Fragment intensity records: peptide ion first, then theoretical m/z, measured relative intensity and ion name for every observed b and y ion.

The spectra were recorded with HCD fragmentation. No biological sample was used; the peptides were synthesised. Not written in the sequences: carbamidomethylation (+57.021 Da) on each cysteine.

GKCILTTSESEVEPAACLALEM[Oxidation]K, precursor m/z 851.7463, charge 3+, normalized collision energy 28
147.113[49] y1
186.124[34] b2
294.148[94] y2
423.191[93] y3
495.750[49] b9 2+
536.275[127] y4
539.266[88] b10 2+
560.280[999] y10 2+
603.787[252] b11 2+
607.312[154] y5
653.321[75] b12 2+
673.370[200] b6
720.396[77] y6
774.418[135] b7
861.450[89] b8
880.427[113] y7
951.464[205] y8
990.492[52] b9
1009.482[59] b19 2+
1022.501[63] y9
1119.554[910] y10
1184.558[184] y21 2+
1206.567[141] b11
1248.596[159] y11
1248.605[159] y22 2+
1305.635[76] b12
1434.678[191] b13

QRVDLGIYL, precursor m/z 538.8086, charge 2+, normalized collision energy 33
132.102[128] y1
285.167[13] b2
295.165[453] y2
306.677[4] b5 2+
335.188[24] b6 2+
384.235[7] b3
391.730[8] b7 2+
408.249[6] y3
473.261[5] b8 2+
499.262[102] b4
612.346[36] b5
669.368[559] b6
782.452[999] b7
945.515[154] b8

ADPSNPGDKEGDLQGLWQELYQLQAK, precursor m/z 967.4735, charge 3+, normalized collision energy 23
147.113[192] y1
187.071[69] b2
218.150[444] y2
284.124[53] b3
346.208[479] y3
432.253[16] y7 2+
459.293[586] y4
485.199[498] b5
560.803[123] y9 2+
582.252[54] b6
587.351[516] y5
592.247[37] b12 2+
639.273[38] b7
648.789[161] b13 2+
653.843[372] y10 2+
710.385[55] y11 2+
712.818[219] b14 2+
738.896[58] y12 2+
741.329[415] b15 2+
750.414[999] y6
754.300[69] b8
797.871[588] b16 2+
802.925[102] y13 2+
859.467[63] y14 2+
863.499[626] y7
882.395[144] b9
890.910[348] b17 2+
945.491[35] y16 2+
954.940[207] b18 2+
992.541[979] y8
1011.438[141] b10
1019.461[268] b19 2+
1074.060[31] y18 2+
1076.003[155] b20 2+
1120.600[945] y9
1131.574[43] y19 2+
1157.535[93] b21 2+
1160.084[43] y20 2+
1183.486[105] b12
1208.611[634] y21 2+
1221.564[69] b22 2+
1265.632[159] y22 2+
1278.106[50] b23 2+
1296.570[229] b13
1306.679[893] y10
1309.148[37] y23 2+
1342.135[44] b24 2+
1357.675[78] y24 2+
1419.763[77] y11
1424.629[172] b14
1476.785[288] y12
1481.650[57] b15
1594.734[195] b16
1717.927[23] y14
1780.814[22] b17

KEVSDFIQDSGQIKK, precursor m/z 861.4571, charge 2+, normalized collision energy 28
147.113[246] y1
258.145[225] b2
275.208[781] y2
357.213[662] b3
388.292[288] y3
444.245[166] b4
516.350[74] y4
531.759[22] b9 2+
559.272[722] b5
573.372[185] y5
575.275[39] b10 2+
582.325[41] y10 2+
603.786[25] b11 2+
639.838[45] y11 2+
660.404[999] y6
667.815[81] b12 2+
683.354[151] y12 2+
706.341[420] b6
724.357[59] b13 2+
732.888[545] y13 2+
775.431[518] y7
788.404[216] b14 2+
797.410[868] y14 2+
819.425[646] b7
903.489[815] y8
947.483[259] b8
1016.573[627] y9
1062.510[490] b9
1149.542[71] b10
1163.642[645] y10
1206.564[86] b11
1278.669[286] y11
1334.622[238] b12
1365.701[540] y12
1447.706[168] b13
1464.769[160] y13

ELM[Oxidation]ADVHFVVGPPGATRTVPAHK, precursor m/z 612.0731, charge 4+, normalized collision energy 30
147.113[351] y1
243.134[383] b2
411.235[105] y12 3+
452.262[137] y4
567.823[390] y11 2+
590.997[288] y17 3+
616.349[480] y12 2+
624.020[131] y18 3+
644.860[999] y13 2+
662.362[304] y19 3+
686.041[626] y20 3+
694.394[707] y14 2+
697.695[88] b20 3+
735.053[938] y21 3+
743.928[326] y15 2+
817.462[325] y16 2+
819.403[121] b16 2+

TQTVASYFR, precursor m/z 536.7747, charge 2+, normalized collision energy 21
175.119[18] y1
230.114[657] b2
322.187[20] y2
331.161[141] b3
430.230[63] b4
485.251[42] y3
486.251[31] y8 2+
501.267[27] b5
572.283[127] y4
643.320[365] y5
742.388[243] y6
843.436[999] y7

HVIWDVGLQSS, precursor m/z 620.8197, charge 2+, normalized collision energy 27
106.050[73] y1
193.082[318] y2
237.135[158] b2
321.140[161] y3
326.166[7] b5 2+
350.219[134] b3
375.700[28] b6 2+
404.211[169] b7 2+
434.225[13] y4
460.753[120] b8 2+
491.246[31] y5
524.782[15] b9 2+
536.298[57] b4
568.298[156] b10 2+
590.314[23] y6
651.325[224] b5
750.393[352] b6
807.415[999] b7
891.421[11] y8
920.499[555] b8
1048.557[284] b9
1135.589[6] b10

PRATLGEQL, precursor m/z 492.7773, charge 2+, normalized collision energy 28
132.102[223] y1
254.161[46] b2
260.160[110] y2
298.679[26] b6 2+
325.198[26] b3
363.201[315] b7 2+
426.246[95] b4
427.230[306] b8 2+
539.330[372] b5
596.352[356] b6
725.394[999] b7
853.453[350] b8

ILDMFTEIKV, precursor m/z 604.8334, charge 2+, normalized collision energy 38
227.175[490] b2
246.181[999] y2
342.202[647] b3
359.265[293] y3
488.308[113] y4
589.356[236] y5
736.424[218] y6
867.464[167] y7
982.491[395] y8
1095.575[171] y9